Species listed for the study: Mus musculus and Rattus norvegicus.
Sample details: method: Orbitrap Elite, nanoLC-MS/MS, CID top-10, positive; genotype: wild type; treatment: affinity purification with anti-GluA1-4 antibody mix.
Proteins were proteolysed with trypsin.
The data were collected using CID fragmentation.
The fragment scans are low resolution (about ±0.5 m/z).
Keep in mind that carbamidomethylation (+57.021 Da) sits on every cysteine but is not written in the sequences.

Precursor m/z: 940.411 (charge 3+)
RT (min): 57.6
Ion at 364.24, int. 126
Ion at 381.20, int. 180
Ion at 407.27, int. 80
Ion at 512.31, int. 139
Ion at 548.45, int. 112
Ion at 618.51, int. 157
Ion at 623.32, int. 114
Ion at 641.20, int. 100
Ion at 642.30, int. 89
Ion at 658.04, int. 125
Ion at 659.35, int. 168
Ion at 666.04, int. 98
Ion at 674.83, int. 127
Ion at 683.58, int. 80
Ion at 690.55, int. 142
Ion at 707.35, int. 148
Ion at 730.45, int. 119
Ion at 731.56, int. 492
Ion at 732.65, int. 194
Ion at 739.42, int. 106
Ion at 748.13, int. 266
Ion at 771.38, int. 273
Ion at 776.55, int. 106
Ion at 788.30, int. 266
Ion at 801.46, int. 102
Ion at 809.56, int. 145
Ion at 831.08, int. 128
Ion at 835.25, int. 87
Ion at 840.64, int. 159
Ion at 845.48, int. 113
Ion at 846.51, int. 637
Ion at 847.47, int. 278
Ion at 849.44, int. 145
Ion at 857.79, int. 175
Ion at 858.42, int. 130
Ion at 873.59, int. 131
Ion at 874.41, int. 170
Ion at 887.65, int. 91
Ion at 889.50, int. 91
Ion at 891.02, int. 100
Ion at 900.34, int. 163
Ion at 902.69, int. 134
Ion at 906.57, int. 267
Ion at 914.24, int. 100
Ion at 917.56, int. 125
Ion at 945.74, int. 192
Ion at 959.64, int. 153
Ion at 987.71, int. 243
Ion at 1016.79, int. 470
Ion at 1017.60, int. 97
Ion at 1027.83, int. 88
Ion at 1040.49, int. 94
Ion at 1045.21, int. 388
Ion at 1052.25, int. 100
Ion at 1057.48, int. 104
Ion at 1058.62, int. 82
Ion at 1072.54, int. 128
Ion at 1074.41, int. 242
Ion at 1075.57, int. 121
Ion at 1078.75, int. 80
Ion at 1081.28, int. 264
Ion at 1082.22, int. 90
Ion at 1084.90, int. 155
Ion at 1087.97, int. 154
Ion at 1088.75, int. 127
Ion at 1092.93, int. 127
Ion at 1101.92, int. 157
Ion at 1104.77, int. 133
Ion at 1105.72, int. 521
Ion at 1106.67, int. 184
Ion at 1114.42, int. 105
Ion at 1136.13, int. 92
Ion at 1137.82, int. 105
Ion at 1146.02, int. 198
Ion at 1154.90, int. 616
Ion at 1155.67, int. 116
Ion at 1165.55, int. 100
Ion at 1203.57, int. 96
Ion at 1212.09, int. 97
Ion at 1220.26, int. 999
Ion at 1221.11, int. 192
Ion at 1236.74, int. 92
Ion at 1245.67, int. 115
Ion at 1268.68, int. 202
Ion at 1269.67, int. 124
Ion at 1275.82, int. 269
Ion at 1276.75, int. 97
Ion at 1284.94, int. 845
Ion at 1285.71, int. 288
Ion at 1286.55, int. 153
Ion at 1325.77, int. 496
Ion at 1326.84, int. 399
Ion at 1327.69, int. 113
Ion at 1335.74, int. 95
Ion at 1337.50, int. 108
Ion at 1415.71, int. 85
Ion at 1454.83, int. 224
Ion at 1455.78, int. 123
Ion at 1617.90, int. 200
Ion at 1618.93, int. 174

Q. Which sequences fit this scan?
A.
  NHEMFEGNDKYEGYCVDLASEIAK, firm

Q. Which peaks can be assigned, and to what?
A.
618.51: y6
731.56: y7
846.51: y8
945.74: y9
1105.72: y10
1268.68: y11
1325.77: y12
1454.83: y13
1617.90: y14
809.56: y14++
873.59: y15++
1016.79: y18++
1081.28: y19++
1154.90: y20++
1220.26: y21++
1284.94: y22++
381.20: b3
512.31: b4
659.35: b5
845.48: b7
683.58: b11++
748.13: b12++
776.55: b13++
987.71: b16++
1045.21: b17++
364.24: b3-NH3
771.38: b6-NH3
1057.48: b9-NH3
732.65: y7 isotope
847.47: y8 isotope
1058.62: b9-NH3 isotope
1106.67: y10 isotope
1269.67: y11 isotope
1326.84: y12 isotope
1455.78: y13 isotope
1618.93: y14 isotope

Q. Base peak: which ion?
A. m/z 1220.26 is due to y21++, that is, the last 21 residues (MFEGNDKYEGYCVDLASEIAK), charge 2+.

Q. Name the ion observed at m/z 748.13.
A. m/z 748.13 is assigned as b12++, that is, the first 12 residues (NHEMFEGNDKYE), charge 2+.